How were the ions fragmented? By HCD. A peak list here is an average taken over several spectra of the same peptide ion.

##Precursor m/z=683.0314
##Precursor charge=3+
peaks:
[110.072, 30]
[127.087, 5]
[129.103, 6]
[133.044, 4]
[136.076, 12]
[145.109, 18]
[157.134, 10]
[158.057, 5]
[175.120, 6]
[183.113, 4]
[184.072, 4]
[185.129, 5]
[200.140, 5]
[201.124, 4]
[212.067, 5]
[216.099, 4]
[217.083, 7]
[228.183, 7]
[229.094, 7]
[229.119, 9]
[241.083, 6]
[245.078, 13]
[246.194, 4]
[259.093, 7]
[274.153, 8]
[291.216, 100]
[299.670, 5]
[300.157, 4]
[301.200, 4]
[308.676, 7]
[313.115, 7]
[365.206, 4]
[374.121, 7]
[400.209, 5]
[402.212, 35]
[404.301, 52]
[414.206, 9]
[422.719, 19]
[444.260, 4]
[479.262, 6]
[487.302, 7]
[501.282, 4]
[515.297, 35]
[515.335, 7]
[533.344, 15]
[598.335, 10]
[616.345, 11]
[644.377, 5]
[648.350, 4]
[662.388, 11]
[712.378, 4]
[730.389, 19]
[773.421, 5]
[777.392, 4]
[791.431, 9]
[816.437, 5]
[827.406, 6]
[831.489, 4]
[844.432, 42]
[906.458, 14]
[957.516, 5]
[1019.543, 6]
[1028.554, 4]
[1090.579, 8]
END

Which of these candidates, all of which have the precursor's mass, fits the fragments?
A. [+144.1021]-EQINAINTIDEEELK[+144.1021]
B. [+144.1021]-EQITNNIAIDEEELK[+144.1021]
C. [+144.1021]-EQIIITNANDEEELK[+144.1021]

The answer is B. Ion matches (b and y): 11 for A, 16 for B and 9 for C.

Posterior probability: 99%
Annotated peaks: 291.216 (y1), 404.301 (y2), 844.432 (b6), 402.212 (b2), 515.297 (b3), 730.389 (b5), 145.109 (whole tag), 533.344 (y3), 906.458 (y6), 245.078 (int DE), 616.345 (b4), 662.388 (y4), 598.335 (b4-H2O), 157.134 (int IA-CO), 791.431 (y5), 229.119 (int ID), 274.153 (b1), 1090.579 (y8), 229.094 (int NN), 515.335 (y3-H2O), 374.121 (int DEE), 487.302 (a3), 217.083 (int DE-CO), 259.093 (int EE), 1019.543 (y7), 827.406 (b6-NH3), 241.083 (int EE-H2O), 957.516 (b7), 185.129 (int IA), 644.377 (y4-H2O), 816.437 (a6), 773.421 (y5-H2O), 712.378 (b5-H2O), 1028.554 (b8), 201.124 (int ID-CO), 216.099 (int TN), 300.157 (int AID)